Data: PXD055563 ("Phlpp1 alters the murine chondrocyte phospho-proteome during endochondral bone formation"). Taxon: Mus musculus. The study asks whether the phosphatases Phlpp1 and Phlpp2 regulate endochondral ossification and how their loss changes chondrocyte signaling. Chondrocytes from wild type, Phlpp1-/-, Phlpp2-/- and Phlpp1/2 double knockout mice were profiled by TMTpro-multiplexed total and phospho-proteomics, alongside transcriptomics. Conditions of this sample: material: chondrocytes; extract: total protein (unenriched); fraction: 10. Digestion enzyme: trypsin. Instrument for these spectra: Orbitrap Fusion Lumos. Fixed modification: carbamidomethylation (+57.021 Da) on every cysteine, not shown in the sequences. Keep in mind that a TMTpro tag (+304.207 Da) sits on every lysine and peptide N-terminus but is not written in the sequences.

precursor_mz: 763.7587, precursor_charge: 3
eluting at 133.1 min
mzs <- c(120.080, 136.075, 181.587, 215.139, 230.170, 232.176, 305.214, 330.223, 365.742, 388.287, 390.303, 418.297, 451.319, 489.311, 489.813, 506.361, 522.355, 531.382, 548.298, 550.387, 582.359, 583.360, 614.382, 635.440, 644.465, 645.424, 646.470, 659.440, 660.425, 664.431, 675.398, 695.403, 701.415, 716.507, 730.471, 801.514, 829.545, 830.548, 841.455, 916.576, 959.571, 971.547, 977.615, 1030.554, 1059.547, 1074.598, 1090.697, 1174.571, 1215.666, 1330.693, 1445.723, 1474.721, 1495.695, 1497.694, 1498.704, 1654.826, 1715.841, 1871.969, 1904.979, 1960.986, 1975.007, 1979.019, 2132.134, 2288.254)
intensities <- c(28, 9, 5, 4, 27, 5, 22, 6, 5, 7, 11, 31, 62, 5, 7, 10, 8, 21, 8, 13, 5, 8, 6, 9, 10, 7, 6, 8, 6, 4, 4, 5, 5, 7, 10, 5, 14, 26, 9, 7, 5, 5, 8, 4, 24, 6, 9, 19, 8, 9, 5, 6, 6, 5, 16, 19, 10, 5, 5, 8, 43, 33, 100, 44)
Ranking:
#1 LLEALDDMLAQDIAK plus a sodium ion in place of a proton (+21.982 Da), site not determined - probable
From protein: EH domain-containing protein 2 (Ehd2, Q8BH64) | Residues: 378-392 | Taxon: Mus musculus | Neutral mass: 2288.254 Da
Peak identities: tag ion (305.214) | a1 (390.303) | b1 (418.297) | y1 (451.319) | y2 (522.355) | b2 (531.382) | y3 (635.440) | b3 (660.425) | b6 (959.571) | y6 (971.547) | b7 (1074.598) | y8 (1215.666) | y9 (1330.693) | y10 (1445.723) | b12 (1654.826) | y14 (1871.969)